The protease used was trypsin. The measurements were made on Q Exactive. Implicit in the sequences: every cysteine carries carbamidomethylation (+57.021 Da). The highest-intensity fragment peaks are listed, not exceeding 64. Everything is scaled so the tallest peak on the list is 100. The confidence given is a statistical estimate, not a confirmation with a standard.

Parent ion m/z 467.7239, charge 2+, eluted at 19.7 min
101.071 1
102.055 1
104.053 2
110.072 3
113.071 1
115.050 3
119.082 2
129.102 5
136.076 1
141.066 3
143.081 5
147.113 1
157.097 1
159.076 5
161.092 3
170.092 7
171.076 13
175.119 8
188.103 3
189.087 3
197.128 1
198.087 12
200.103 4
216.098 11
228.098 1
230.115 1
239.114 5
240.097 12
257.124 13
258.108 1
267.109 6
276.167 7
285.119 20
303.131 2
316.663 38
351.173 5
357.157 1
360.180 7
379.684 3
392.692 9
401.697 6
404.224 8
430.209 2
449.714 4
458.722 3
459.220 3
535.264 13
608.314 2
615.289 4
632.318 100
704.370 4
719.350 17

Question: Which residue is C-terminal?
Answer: The residue is arginine (R).

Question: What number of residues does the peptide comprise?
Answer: Length: 9 residues.

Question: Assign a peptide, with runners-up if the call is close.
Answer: {"GGTSPMQTR": "secure, 99%"}

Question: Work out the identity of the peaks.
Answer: 101.071 -> immonium Q, 104.053 -> immonium M, 115.050 -> b(2)+, 141.066 -> internal-GT-H2O, 159.076 -> internal-GT, 161.092 -> internal-TS-CO, 171.076 -> internal-TS-H2O, 175.119 -> y(1)+, 188.103 -> a(3)+, 189.087 -> internal-TS, 198.087 -> b(3)-H2O+, 216.098 -> b(3)+, 230.115 -> internal-QT, 276.167 -> y(2)+, 285.119 -> b(4)-H2O+, 303.131 -> b(4)+, 316.663 -> y(5)++, 351.173 -> y(6)-H2O++, 357.157 -> internal-PMQ, 360.180 -> y(6)++, 401.697 -> y(7)-H2O++, 404.224 -> y(3)+, 430.209 -> y(8)-H2O++, 458.722 -> precursor-H2O++, 459.220 -> precursor-H2O++ M+1, 535.264 -> y(4)+, 615.289 -> y(5)-NH3+, 632.318 -> y(5)+, 719.350 -> y(6)+